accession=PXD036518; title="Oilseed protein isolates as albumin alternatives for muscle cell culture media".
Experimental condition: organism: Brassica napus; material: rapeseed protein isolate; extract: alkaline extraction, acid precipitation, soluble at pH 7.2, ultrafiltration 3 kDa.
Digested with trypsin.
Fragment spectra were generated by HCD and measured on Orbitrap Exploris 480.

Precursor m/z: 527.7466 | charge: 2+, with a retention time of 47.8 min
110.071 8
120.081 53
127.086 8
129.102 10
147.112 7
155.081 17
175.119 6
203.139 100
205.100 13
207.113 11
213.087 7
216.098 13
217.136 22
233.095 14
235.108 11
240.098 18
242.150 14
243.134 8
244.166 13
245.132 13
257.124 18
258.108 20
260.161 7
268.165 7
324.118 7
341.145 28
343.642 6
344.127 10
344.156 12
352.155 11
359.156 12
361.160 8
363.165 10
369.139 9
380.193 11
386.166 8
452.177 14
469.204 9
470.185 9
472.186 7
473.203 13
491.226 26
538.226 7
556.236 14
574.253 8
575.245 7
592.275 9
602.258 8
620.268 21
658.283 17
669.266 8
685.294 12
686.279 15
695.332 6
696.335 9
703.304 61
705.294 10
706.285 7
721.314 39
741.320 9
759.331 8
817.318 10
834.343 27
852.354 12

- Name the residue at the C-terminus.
  Alanine, i.e. A.

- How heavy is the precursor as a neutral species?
  1053.479 Da; that is (m/z − 1.00728) times 2.

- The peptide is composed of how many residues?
  9 residues.

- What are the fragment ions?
  203.139	y2 +LA
235.108	b2 +FS
363.165	b3 +Q
491.226	b4 +Q
620.268	b5 +E
721.314	b6 +T
852.354	b7 +M
602.258	b5-H2O
703.304	b6-H2O
834.343	b7-H2O
207.113	a2
592.275	a5
341.145	internal-QET-H2O
344.156	internal-SQQ
359.156	internal-QET
386.166	internal-QQE
120.081	immonium F

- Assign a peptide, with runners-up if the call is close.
  * FSQQETMLA [0.99]

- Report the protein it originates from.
  11S globulin (BnaC08g43570D, A0A078FAN5, Brassica napus), residues 433 to 441; the same sequence is also encoded elsewhere (other genes: 1).

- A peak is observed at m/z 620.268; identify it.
  Peak at m/z 620.268, assigned b5: the first 5 residues (FSQQE), charge 1+.

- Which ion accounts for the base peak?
  m/z 203.139 represents y2, namely the last 2 residues (LA), charge 1+.